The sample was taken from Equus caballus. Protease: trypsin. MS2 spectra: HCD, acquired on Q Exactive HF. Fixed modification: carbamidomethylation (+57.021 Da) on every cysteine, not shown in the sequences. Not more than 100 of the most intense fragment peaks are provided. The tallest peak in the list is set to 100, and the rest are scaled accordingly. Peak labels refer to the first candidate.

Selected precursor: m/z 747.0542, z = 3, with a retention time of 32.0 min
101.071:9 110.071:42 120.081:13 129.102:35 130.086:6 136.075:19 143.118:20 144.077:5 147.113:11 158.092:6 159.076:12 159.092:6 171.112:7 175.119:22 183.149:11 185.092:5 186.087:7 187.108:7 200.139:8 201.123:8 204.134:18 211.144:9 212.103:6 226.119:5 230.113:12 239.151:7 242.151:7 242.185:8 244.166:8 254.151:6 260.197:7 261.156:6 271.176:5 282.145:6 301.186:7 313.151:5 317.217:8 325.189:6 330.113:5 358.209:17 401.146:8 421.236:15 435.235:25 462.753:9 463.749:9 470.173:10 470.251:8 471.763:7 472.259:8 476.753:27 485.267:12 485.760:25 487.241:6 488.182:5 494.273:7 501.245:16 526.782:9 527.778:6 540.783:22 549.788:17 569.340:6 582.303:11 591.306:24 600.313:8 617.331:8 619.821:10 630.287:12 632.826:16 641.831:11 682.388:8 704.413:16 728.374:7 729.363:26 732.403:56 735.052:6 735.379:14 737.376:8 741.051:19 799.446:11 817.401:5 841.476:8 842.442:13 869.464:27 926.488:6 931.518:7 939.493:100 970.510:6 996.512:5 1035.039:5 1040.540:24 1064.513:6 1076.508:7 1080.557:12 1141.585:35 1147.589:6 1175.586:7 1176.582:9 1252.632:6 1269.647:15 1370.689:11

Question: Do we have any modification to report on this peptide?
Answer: No, none to report.

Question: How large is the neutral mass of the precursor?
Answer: 2238.141 Da; that is (m/z − 1.00728) times 3.

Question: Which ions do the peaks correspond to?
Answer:
* 175.119 = y1
* 501.245 = y3
* 630.287 = y4
* 729.363 = y5
* 842.442 = y6
* 939.493 = y7
* 470.251 = y7(2+)
* 1040.540 = y8
* 1141.585 = y9
* 1269.647 = y10
* 1370.689 = y11
* 569.340 = b5
* 732.403 = b6
* 869.464 = b7
* 435.235 = b7(2+)
* 970.510 = b8
* 485.760 = b8(2+)
* 549.788 = b9(2+)
* 600.313 = b10(2+)
* 158.092 = y1-NH3
* 1252.632 = y10-NH3
* 239.151 = b2-NH3
* 120.081 = b2-NH3(2+)
* 476.753 = b8-H2O(2+)
* 1080.557 = b9-H2O
* 540.783 = b9-H2O(2+)
* 591.306 = b10-H2O(2+)
* 641.831 = b11-H2O(2+)
* 704.413 = a6
* 741.051 = prec-H2O(3+)
* 183.149 = int. PL-CO
* 211.144 = int. PL
* 212.103 = int. TQ-H2O
* 230.113 = int. TQ
* 101.071 = imm. Q
* 110.071 = imm. H
* 136.075 = imm. Y

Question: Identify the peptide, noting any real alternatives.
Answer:
1. VRLEAYHTQTTPLVEYYR (confidence 99%)

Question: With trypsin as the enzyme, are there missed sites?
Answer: Missed after R2; count 1.

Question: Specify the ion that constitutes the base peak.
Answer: What appears at m/z 939.493 is y7, namely the last 7 residues (PLVEYYR), charge 1+.

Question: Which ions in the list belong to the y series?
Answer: y1, y3, y4, y5, y6, y7, y8, y9, y10 and y11.